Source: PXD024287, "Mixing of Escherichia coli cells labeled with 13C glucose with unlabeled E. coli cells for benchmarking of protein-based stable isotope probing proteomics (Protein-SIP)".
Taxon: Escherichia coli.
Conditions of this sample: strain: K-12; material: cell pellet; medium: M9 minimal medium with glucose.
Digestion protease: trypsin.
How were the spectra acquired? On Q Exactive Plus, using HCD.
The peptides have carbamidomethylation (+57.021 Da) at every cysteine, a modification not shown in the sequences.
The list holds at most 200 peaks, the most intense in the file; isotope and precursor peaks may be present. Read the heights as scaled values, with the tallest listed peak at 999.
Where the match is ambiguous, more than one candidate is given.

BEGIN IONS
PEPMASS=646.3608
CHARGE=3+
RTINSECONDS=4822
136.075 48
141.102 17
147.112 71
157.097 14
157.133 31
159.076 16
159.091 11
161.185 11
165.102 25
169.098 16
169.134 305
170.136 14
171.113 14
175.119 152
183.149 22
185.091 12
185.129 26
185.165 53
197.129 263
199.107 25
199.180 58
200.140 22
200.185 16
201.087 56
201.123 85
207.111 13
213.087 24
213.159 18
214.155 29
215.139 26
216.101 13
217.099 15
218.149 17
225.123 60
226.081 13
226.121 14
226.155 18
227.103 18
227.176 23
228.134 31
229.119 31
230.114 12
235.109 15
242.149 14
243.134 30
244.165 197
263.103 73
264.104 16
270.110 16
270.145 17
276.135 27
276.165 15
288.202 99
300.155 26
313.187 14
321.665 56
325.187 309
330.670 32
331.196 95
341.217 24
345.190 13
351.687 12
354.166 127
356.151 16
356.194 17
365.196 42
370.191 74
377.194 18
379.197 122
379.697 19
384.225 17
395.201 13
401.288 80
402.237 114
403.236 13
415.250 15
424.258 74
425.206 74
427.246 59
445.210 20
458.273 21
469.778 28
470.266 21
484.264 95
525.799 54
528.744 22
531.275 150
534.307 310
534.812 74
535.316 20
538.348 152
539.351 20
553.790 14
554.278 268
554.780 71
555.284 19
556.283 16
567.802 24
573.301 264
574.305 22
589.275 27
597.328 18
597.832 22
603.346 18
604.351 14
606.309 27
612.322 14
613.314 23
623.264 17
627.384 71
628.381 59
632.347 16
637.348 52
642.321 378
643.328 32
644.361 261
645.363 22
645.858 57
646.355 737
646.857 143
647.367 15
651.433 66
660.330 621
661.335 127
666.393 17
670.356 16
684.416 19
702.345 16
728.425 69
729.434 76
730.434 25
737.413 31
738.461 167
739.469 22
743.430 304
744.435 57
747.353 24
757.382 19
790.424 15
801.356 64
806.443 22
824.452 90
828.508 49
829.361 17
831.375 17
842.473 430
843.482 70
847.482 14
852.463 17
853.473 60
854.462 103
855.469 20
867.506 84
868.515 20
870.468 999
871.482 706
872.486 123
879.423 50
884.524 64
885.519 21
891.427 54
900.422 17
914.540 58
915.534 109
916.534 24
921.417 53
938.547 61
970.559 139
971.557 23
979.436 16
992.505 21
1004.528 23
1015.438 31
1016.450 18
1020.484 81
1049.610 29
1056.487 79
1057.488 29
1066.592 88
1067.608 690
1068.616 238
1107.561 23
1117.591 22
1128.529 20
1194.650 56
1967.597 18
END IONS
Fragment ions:
y1 +K 147.112
y2 +P 244.165
y3 +S 331.196
y4 +A 402.237
y5 +E 531.275
y6 +L 644.361
y7 +V 743.430
y8 +Q 871.482
y9 +V 970.559
y10 +P 1067.608
y10(2+) 534.307
b3 +RTS 345.190
b4 +L 458.273
b5 +D 573.301
b6 +S 660.330
b6(2+) 330.670
b7 +P 757.382
b7(2+) 379.197
b8 +L 870.468
b9(2+) +P 484.264
b10 +V 1066.592
b11 +Q 1194.650
b11(2+) 597.832
y2-H2O 226.155
y3-H2O 313.187
y3-H2O(2+) 157.097
y4-H2O 384.225
y8-H2O 853.473
y8-NH3 854.462
y8-H2O(2+) 427.246
y10-H2O 1049.610
y10-NH3(2+) 525.799
b6-H2O 642.321
b6-H2O(2+) 321.665
b7-H2O(2+) 370.191
b8-H2O 852.463
a8 842.473
internal AS 159.076
internal PV-CO 169.134
internal SP 185.091
internal VL-CO 185.165
internal PV 197.129
internal VQ-CO 200.140
internal EA 201.087
internal SL 201.123
internal VL 213.159
internal LE-CO 215.139
internal LE-H2O 225.123
internal VQ 228.134
internal LD 229.119
internal LE 243.134
internal PVQ 325.187
internal QVL 341.217
internal PVQV 424.258
internal PV-CO 13C 170.136
b7(2+) 13C 379.697
y4 13C 403.236
y10(2+) 13C 534.812
y10(2+) 13C2 535.316
b5 13C 574.305
b6-H2O 13C 643.328
y6 13C 645.363
b6 13C 661.335
y7 13C 744.435
a8 13C 843.482
y8-NH3 13C 855.469
y8 13C 872.486
y9 13C 971.557
y10 13C 1068.616
Matches: {"RTSLDSPLPVQVLEASPK": 0.99}
Modifications: none; Molecular formula: C85H145N23O28; Monoisotopic mass: 1936.0629 Da; Share of listed intensity explained: 63%; Cleavages seen: 15 of 17; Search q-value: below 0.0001; From protein: Sulfate/thiosulfate import ATP-binding protein CysA (cysA, Q8XBJ8); Organism: Escherichia coli; Precursor neutral mass: 1936.061 Da; Order not fixed by the main ion series: R1-S3